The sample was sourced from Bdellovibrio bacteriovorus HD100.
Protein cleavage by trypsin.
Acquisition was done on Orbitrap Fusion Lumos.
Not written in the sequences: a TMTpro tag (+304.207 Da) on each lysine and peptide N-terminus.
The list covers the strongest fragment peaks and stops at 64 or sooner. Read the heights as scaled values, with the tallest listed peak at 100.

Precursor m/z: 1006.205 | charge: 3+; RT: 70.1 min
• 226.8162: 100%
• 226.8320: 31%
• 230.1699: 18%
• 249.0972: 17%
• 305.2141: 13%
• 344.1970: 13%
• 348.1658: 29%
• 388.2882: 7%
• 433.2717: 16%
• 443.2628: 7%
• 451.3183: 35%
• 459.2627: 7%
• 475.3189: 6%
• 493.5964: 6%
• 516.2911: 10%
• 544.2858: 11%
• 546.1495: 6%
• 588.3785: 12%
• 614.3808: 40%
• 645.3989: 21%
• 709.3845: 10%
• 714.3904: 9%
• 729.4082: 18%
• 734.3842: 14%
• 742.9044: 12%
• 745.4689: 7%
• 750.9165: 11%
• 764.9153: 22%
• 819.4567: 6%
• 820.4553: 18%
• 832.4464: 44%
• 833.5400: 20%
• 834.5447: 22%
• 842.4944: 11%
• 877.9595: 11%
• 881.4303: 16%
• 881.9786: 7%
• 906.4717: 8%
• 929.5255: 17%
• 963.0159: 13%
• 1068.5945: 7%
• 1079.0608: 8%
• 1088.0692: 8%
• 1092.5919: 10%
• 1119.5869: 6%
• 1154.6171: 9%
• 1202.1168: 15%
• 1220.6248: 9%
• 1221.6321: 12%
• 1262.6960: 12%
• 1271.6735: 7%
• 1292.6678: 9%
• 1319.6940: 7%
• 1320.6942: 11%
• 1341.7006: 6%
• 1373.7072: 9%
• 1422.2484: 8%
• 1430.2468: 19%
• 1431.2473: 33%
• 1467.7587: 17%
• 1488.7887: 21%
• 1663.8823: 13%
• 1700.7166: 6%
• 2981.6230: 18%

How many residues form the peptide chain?
It contains 18 residues.

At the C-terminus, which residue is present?
Lysine, K.

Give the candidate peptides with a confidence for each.
QFEGDNKTPEGLYSIDYK
Reliability: 99%

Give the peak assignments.
y1 at 451.3183, y2 at 614.3808, y3 at 729.4082, y4 at 842.4944, y5 at 929.5255, y6 at 1092.5919, y8 at 1262.6960, y10 at 1488.7887, y13²⁺ at 1068.5945, y15²⁺ at 1154.6171, y17²⁺ at 1292.6678, b1 at 433.2717, b3 at 709.3845, b5 at 881.4303, b7²⁺ at 714.3904, b8²⁺ at 764.9153, b10²⁺ at 877.9595, b11²⁺ at 906.4717, b12²⁺ at 963.0159, b14²⁺ at 1088.0692, b16²⁺ at 1202.1168, b14-H2O²⁺ at 1079.0608, cleaved tag at 305.2141

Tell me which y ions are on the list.
y1, y2, y3, y4, y5, y6, y8, y10, y13, y15 and y17.

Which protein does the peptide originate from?
L,D-TPase catalytic domain-containing protein (Bd2061, Q6MLF0), residues 97 to 114.

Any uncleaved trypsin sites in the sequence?
1, namely after K7.